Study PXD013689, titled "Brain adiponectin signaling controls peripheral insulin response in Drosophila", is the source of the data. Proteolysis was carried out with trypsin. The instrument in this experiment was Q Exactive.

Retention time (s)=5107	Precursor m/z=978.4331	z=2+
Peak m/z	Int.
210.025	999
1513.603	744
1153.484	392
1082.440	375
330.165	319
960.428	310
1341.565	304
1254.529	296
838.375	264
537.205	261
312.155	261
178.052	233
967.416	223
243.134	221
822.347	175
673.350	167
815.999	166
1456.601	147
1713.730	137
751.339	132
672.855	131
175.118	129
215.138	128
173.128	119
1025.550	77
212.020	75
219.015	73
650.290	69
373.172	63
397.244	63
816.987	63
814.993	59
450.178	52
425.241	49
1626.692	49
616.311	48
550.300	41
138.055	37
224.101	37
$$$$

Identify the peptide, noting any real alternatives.
* LESIGDSTADESTLSC[Carbamidomethyl]DR: 99%

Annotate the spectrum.
175.118 → y1
215.138 → a2
243.134 → b2
312.155 → b3-H2O
330.165 → b3
373.172 → internal SIGD
425.241 → b4-H2O
450.178 → y3
537.205 → y4
650.290 → y5
751.339 → y6
838.375 → y7
967.416 → y8
1082.440 → y9
1153.484 → y10
1254.529 → y11
1341.565 → y12
1456.601 → y13
1513.603 → y14
1626.692 → y15
1713.730 → y16

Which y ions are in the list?
y1, y3, y4, y5, y6, y7, y8, y9, y10, y11, y12, y13, y14, y15 and y16.

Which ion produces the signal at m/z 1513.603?
Ion: y14. m/z: 1513.603. Corresponds to the last 14 residues (GDSTADESTLSCDR), charge 1+.

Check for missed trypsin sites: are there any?
Zero.

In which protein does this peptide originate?
Zinc finger protein indra (indra, Q8IRH5), residues 640 to 657.